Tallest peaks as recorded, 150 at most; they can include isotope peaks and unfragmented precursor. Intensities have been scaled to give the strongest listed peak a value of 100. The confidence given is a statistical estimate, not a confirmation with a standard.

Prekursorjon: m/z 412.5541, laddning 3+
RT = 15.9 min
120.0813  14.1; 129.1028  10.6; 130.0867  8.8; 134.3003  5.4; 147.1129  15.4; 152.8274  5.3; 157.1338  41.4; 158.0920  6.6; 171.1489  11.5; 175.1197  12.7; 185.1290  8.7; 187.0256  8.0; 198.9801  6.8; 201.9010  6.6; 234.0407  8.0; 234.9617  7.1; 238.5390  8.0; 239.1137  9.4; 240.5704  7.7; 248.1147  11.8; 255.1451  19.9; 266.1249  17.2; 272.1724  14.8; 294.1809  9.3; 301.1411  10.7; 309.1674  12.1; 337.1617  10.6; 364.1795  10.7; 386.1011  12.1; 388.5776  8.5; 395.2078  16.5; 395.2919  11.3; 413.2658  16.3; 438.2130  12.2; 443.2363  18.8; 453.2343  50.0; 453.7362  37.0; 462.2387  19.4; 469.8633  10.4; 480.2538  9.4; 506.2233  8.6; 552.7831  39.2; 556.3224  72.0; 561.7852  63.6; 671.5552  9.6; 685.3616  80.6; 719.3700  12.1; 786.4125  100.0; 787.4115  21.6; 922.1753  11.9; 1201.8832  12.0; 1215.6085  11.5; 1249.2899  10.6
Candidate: LAGAHTELGNPR (prob. 99%)
Mods: none; Calculated mass: 1234.6418 Da; Precursor mass error: -1.1 ppm; Share of listed intensity explained: 65%; Protein: Glycosyl hydrolase family 57 (THSYN_32380, A0A2K8UKB9); Residues: 227-238; Order not shown by the fragments: G3-A4, G9-N10
Ion assignments: 157.1338 (a2) | 158.0920 (y1-NH3) | 175.1197 (y1) | 185.1290 (b2) | 239.1137 (HT internal) | 255.1451 (y2-NH3) | 266.1249 (GAH internal) | 272.1724 (y2) | 337.1617 (AGAH internal) | 443.2363 (y4) | 453.2343 (y8-H2O++) | 453.7362 (y8-H2O++ isotope) | 462.2387 (y8++) | 552.7831 (y11-H2O++) | 556.3224 (y5) | 561.7852 (y11++) | 685.3616 (y6) | 786.4125 (y7) | 787.4115 (y7 isotope)

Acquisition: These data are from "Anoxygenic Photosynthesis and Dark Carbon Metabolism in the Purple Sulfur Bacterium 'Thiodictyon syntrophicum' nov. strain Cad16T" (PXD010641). In terms of species, the sample is from Candidatus Thiodictyon syntrophicum str. Cad16. For digestion, trypsin was used. MS2 spectra: HCD, acquired on Q Exactive.